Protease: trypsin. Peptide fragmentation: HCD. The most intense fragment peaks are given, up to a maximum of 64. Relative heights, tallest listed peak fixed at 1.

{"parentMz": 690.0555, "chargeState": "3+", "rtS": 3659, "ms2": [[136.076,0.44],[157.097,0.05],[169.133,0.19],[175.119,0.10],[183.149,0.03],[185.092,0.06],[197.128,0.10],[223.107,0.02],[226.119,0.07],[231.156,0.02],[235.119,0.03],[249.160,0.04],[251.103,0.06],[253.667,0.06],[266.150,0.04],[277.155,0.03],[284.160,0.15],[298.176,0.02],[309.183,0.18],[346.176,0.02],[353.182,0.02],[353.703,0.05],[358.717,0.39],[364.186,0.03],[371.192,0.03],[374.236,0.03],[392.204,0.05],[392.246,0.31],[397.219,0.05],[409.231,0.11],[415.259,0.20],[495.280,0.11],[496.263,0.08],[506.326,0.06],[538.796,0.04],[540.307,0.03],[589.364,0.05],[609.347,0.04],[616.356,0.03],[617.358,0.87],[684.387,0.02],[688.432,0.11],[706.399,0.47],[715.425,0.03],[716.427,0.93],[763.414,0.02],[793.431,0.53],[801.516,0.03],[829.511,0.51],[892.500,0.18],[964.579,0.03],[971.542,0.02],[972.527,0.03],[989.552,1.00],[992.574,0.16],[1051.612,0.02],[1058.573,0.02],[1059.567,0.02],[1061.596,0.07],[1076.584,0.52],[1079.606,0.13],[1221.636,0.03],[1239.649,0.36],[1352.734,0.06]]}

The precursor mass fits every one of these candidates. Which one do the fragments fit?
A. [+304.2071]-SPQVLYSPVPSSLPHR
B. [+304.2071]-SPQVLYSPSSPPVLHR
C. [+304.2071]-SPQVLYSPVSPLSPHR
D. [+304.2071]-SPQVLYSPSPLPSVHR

(C)

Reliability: 99%
Matched peaks: 136.08 immonium Y, 157.10 internal SP-CO, 169.13 internal PV-CO, 175.12 y1, 185.09 internal SP, 197.13 internal PV, 223.11 internal YS-CO, 226.12 internal PQ, 235.12 internal PH, 249.16 internal LY-CO, 251.10 internal YS, 266.15 internal SPV-H2O, 277.16 internal LY, 284.16 internal SPV, 298.18 internal SPL, 346.18 internal LYS-H2O, 353.70 y6^2+, 364.19 internal LYS, 371.19 internal SPVS, 392.20 y3-NH3, 392.25 b1, 397.22 y7^2+, 409.23 y3, 495.28 y9^2+, 496.26 y4, 538.80 y10^2+, 589.36 a3, 609.35 y5, 617.36 b3, 688.43 a4, 706.40 y6, 716.43 b4, 793.43 y7, 801.52 a5, 829.51 b5, 892.50 y8, 964.58 a6, 971.54 y9-H2O, 972.53 y9-NH3, 989.55 y9, 992.57 b6, 1051.61 a7, 1058.57 y10-H2O, 1059.57 y10-NH3, 1061.60 b7-H2O, 1076.58 y10, 1079.61 b7, 1221.64 y11-H2O, 1239.65 y11, 1352.73 y12